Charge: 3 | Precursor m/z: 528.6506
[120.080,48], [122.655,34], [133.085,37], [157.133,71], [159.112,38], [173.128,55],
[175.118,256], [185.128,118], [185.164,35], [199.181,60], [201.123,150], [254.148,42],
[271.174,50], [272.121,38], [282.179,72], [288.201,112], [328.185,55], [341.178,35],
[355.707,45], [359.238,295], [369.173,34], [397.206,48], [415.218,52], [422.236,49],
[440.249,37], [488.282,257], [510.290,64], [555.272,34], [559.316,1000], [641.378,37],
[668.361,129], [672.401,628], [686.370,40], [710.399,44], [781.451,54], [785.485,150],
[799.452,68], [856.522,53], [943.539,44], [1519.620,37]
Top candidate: ISVIDISAILAEAIR
Confidence in the match: confident, 98%
Formula: C71H126N18O22
Precursor mass error: +0.4 ppm
Bond coverage: 10 of 14
Precursor neutral mass: 1582.930 Da
Peak annotations: 157.133 is internal AI-28, 173.128 is a(2), 175.118 is y(1), 185.128 is internal AI, 201.123 is b(2), 271.174 is y(2)-17, 272.121 is internal AEA, 282.179 is b(3)-18, 288.201 is y(2), 328.185 is internal VID, 359.238 is y(3), 415.218 is internal SVID, 488.282 is y(4), 510.290 is b(5)-18, 559.316 is y(5), 641.378 is b(6), 672.401 is y(6), 710.399 is b(7)-18, 785.485 is y(7), 799.452 is b(8), 856.522 is y(8)

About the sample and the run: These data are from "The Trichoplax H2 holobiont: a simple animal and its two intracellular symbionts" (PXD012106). Organism(s): Trichoplax sp. H2. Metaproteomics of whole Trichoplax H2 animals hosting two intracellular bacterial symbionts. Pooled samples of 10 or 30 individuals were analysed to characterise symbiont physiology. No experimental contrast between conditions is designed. Sample conditions: material: whole animals. The digest was prepared with trypsin. Fragmentation was carried out by HCD, with Q Exactive as the instrument.